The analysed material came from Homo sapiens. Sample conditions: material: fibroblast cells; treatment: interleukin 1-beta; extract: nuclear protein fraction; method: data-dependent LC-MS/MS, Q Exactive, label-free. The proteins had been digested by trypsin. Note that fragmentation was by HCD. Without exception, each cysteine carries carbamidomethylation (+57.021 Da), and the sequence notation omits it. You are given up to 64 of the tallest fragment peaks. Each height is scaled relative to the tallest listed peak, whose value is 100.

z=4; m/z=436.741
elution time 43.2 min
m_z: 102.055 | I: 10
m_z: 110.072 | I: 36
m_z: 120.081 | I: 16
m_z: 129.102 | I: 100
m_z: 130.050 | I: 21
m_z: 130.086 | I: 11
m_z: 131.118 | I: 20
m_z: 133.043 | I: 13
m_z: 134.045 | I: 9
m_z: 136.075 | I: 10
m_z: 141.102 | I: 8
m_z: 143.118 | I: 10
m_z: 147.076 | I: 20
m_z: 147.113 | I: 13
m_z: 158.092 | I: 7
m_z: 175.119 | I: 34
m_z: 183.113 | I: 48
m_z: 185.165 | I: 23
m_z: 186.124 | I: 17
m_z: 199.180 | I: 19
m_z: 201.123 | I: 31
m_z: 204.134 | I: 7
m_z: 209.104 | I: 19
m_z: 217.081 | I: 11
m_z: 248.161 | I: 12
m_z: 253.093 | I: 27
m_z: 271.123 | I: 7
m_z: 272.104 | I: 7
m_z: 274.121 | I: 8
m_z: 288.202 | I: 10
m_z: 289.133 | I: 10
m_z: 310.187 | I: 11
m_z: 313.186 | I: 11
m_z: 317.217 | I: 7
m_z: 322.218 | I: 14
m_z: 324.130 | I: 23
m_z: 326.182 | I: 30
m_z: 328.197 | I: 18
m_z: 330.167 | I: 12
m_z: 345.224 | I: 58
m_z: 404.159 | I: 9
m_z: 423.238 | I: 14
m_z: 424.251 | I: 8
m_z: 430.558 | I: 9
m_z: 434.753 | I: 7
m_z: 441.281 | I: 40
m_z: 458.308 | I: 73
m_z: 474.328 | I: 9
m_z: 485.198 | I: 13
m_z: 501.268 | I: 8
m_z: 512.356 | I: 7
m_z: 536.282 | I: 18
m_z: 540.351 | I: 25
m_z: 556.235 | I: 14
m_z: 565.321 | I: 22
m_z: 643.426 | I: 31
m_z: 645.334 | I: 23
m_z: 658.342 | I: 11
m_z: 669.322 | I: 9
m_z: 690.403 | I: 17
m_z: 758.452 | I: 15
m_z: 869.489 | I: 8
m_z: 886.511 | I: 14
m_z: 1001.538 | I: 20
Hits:
1. EVILCKDQDGKIGLR (99%)
PTMs: only the fixed ones
Chemical formula: C74H130N22O24S
Explained intensity: 39%
Bonds covered: 10 of 14
From protein: Syntenin-1 (SDCBP, O00560)
Position in protein: 114-128
Species: Homo sapiens
Interpreted peaks: 102.055 is a1, 133.043 is immonium C(cam), 158.092 is y1-NH3, 175.119 is y1, 201.123 is a2, 288.202 is y2, 322.218 is y6++, 328.197 is y3-NH3, 345.224 is y3, 404.159 is int. CKD, 430.558 is y11+++, 434.753 is y8-H2O++, 441.281 is y4-NH3, 458.308 is y4, 501.268 is y9++, 565.321 is y10++, 643.426 is y6, 645.334 is y11++, 758.452 is y7, 869.489 is y8-NH3, 886.511 is y8, 1001.538 is y9